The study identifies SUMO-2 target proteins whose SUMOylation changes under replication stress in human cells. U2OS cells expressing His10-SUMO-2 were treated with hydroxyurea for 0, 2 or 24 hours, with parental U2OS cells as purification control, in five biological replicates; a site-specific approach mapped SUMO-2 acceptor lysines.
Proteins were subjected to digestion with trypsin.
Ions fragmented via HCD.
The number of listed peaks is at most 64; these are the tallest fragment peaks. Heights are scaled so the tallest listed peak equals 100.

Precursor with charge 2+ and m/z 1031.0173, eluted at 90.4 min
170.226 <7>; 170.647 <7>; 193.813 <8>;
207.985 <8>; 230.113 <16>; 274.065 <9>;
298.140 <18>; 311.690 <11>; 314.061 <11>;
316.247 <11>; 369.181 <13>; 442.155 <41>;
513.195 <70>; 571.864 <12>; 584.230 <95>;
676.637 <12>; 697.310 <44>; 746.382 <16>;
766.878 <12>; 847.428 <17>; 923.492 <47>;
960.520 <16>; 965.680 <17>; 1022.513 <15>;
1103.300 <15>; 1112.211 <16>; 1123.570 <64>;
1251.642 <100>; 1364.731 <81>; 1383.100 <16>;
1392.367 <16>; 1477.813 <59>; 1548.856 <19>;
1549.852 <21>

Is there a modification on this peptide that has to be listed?
Yes, it has carbamylation on the N-terminus.

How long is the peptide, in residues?
The peptide has 18 residues.

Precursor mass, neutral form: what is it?
The calculation (m/z − 1.00728) × 2 returns 2060.020 Da.

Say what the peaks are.
746.382 [y6]; 847.428 [y7]; 960.520 [y8]; 1123.570 [y9]; 1251.642 [y10]; 1364.731 [y11]; 1477.813 [y12]; 1548.856 [y13]; 923.492 [y16^2+]; 442.155 [b4]; 513.195 [b5]; 584.230 [b6]; 697.310 [b7]; 1022.513 [p-NH3^2+]; 298.140 [int(PEA)]; 1549.852 [y13 iso1]

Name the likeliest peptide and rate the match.
(+43.01)-GDPEAALIQYLTNEEARK (confidence 99%)

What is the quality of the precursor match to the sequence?
The error is +1.3 ppm, given a calculated m/z of 1031.0160.

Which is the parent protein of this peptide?
RNA-binding protein 27 (RBM27, Q9P2N5), residues 636 to 653.

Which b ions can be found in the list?
b4, b5, b6 and b7.

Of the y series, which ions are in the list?
y6, y7, y8, y9, y10, y11, y12, y13 and y16.